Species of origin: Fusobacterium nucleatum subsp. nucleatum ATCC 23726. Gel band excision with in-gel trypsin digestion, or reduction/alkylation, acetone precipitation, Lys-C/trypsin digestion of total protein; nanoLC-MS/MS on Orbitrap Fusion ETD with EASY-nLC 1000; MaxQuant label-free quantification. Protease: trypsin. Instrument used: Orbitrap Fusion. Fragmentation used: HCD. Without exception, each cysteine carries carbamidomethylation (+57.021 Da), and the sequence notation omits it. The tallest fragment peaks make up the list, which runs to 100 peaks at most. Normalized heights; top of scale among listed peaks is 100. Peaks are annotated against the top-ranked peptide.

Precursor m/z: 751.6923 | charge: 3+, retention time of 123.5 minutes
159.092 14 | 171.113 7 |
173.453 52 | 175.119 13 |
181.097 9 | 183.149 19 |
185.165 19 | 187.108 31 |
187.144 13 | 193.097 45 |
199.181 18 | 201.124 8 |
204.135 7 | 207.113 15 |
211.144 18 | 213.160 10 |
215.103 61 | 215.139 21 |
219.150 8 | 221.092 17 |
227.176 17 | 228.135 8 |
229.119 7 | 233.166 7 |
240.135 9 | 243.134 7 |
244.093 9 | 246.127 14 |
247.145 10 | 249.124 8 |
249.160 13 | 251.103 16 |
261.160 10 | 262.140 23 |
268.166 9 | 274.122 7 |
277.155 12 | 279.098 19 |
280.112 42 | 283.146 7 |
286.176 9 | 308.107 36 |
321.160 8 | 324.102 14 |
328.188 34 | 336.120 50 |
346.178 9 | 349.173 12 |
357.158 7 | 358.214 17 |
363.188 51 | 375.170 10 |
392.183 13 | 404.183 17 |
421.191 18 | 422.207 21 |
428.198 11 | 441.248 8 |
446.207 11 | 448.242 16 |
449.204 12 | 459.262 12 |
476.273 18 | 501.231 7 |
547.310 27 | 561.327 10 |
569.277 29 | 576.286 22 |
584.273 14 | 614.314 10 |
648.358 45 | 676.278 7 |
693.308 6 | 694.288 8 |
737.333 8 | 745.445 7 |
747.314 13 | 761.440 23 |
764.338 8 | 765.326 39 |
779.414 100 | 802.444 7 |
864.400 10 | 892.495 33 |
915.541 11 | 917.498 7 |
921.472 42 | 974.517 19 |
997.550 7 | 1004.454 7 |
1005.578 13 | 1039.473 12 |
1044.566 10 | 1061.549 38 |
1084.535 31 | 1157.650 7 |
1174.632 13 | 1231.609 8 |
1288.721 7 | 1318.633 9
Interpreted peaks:
* 228.135 = int GAV
* 244.093 = int N(+0.98)GA
* 262.140 = y2
* 268.166 = int ITA-H2O
* 280.112 = a2
* 286.176 = int ITA
* 308.107 = b2
* 357.158 = int CIT-H2O
* 363.188 = y3
* 375.170 = int CIT
* 421.191 = b3
* 446.207 = int CITA
* 476.273 = y4
* 547.310 = y5
* 648.358 = y6
* 676.278 = b6-H2O
* 694.288 = b6
* 737.333 = a7
* 747.314 = b7-H2O
* 761.440 = y7
* 765.326 = b7
* 864.400 = b8
* 921.472 = y8
* 1004.454 = b10-H2O
* 1084.535 = y9
* 1231.609 = y10
* 1318.633 = y11
Putative IDs:
1. CFITN(+0.98)GAVASFYCITAITDK [highly likely]
Calculated mass: 2252.0493 Da; Error: +2.5 ppm; Bond coverage: 15 of 19; Residues whose order the peaks leave open: C1-F2, T4-G6, D19-K20